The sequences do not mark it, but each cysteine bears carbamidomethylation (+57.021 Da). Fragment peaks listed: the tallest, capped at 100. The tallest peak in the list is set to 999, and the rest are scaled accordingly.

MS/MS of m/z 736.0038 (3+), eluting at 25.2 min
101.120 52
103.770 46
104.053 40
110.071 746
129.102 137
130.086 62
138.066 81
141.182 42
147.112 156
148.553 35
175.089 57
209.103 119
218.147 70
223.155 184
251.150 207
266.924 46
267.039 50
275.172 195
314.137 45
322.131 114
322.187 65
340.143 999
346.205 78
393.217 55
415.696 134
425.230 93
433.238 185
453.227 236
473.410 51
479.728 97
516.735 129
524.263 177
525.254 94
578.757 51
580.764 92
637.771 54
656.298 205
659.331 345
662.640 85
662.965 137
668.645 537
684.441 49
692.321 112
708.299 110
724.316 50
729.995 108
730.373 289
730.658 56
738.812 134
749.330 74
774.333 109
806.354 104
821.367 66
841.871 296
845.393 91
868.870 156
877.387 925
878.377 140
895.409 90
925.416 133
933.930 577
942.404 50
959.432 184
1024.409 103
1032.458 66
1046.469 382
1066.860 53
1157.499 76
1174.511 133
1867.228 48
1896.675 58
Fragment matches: {"340.143": "b3", "877.387": "y18(2+)", "110.071": "Imm-H", "933.930": "y19(2+)", "668.645": "y20(3+)", "1046.469": "y11", "659.331": "y7", "841.871": "y17(2+)", "730.373": "y8", "453.227": "b4", "251.150": "HI internal", "656.298": "y13(2+)", "275.172": "y3", "433.238": "y5", "223.155": "HI-CO internal", "959.432": "y10", "524.263": "b5", "147.112": "y1", "868.870": "y18-NH3(2+)", "878.377": "b9-NH3", "129.102": "y1-H2O", "738.812": "b14(2+)", "925.416": "y19-NH3(2+)", "516.735": "b10(2+)", "209.103": "AH internal", "322.131": "b3-H2O", "692.321": "b7-NH3", "774.333": "b15(2+)", "729.995": "parent-H2O(3+)", "806.354": "y16(2+)", "425.230": "a4", "580.764": "b11(2+)", "845.393": "y9", "895.409": "b9", "346.205": "y4", "1157.499": "y12-NH3", "749.330": "y15(2+)", "218.147": "y2", "1032.458": "b10", "322.187": "AHI internal", "130.086": "y1-NH3", "175.089": "a2", "578.757": "y12-H2O(2+)", "942.404": "y10-NH3", "104.053": "Imm-M"}
Interpretation: MAHIAANGEHQSNDAPESAGAK
How sure: high, 99%
PTMs: none; Theoretical neutral mass: 2204.9869 Da; Mass error: +1.2 ppm; Bond coverage: 18 of 21; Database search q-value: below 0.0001; Order not shown by the fragments: M1-A2, G8-E9, P16-E17

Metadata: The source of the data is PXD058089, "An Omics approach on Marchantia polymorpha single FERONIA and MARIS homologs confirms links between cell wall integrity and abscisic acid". Organism(s): Marchantia polymorpha. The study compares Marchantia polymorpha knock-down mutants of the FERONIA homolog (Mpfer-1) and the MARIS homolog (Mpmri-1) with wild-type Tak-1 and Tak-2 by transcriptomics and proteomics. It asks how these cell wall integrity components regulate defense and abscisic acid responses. Experimental condition: run type: fraction series; material: thallus with rhizoids; pooled conditions: Tak-1, Tak-2, Mpfer-1, Mpmri-1; extract: strong cation exchange fractionation; fraction: SCX fraction 8. Protease used: trypsin. Instrument and fragmentation method: Q Exactive Plus, HCD.